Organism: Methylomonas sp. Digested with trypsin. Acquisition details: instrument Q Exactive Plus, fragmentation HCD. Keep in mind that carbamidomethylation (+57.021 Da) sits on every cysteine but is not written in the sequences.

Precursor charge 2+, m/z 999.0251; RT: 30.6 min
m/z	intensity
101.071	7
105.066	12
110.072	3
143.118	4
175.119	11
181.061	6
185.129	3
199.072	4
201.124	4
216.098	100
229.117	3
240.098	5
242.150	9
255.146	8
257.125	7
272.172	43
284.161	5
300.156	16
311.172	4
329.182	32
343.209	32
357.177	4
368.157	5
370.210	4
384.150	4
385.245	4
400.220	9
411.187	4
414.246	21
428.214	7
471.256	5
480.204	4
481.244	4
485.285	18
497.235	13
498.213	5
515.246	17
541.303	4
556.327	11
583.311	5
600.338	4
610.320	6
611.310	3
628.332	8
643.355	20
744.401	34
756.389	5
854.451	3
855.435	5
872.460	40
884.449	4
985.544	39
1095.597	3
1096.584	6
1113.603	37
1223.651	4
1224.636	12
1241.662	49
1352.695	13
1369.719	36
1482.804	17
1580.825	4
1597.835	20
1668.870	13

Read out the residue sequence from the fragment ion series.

The precursor sits at m/z 999.0251 with charge 2+, so the neutral mass is 1996.036 Da.

y fragments, read from the C-terminus, starting with one water and one proton (19.018):
y1 175.119: +156.101 = R
y2 272.172: +97.053 = P
y3 343.209: +71.037 = A
y4 414.246: +71.037 = A
y5 485.285: +71.039 = A
y6 556.327: +71.042 = A
y7 643.355: +87.028 = S
y8 744.401: +101.046 = T
y9 872.460: +128.059 = Q
y10 985.544: +113.084 = L/I
y11 1113.603: +128.059 = Q
y12 1241.662: +128.059 = Q
y13 1369.719: +128.057 = Q
y14 1482.804: +113.085 = L/I
y15 1597.835: +115.031 = D
y16 1668.870: +71.035 = A
The last y ion falls 328.17 short of MH+, which corresponds to an unassigned stretch

b series read N-terminus first; origin at a proton (1.007):
b2 216.098: +215.091 = possibly N + T, or Q + S
b3 329.182: +113.084 = L/I
b4 400.220: +71.038 = A
b5 515.246: +115.026 = D
b6 628.332: +113.086 = L/I
b7 756.389: +128.057 = Q
b8 884.449: +128.060 = Q

Sequence with mass gaps: [gap 215.091]LADLQQQLQTSAAAAPR. L stands for leucine or isoleucine, which have the same mass.

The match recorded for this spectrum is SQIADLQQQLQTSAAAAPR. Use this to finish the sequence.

Gap 215.091 -> SQ (215.091)
Its calculated mass is 1996.034 Da, and the precursor gives 1996.036.

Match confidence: confident, 99%
Interpreted peaks: 101.071 = Q immonium | 175.119 = y1 | 185.129 = IA internal | 199.072 = b2-17 | 201.124 = DL-28 internal | 216.098 = b2 | 229.117 = DL internal | 242.150 = QI internal | 255.146 = y2-17 | 257.125 = QQ internal | 272.172 = y2 | 300.156 = IAD internal | 311.172 = b3-18 | 329.182 = b3 | 343.209 = y3 | 357.177 = DLQ internal | 370.210 = LQQ internal | 400.220 = b4 | 414.246 = y4 | 428.214 = QIAD internal | 471.256 = QLQT internal | 485.285 = y5 | 497.235 = b5-18 | 515.246 = b5 | 556.327 = y6 | 600.338 = a6 | 610.320 = b6-18 | 611.310 = b6-17 | 628.332 = b6 | 643.355 = y7 | 744.401 = y8 | 756.389 = b7 | 854.451 = y9-18 | 855.435 = y9-17 | 872.460 = y9 | 884.449 = b8 | 985.544 = y10 | 1095.597 = y11-18 | 1096.584 = y11-17 | 1113.603 = y11 | 1223.651 = y12-18 | 1224.636 = y12-17 | 1241.662 = y12 | 1352.695 = y13-17 | 1369.719 = y13 | 1482.804 = y14 | 1597.835 = y15 | 1668.870 = y16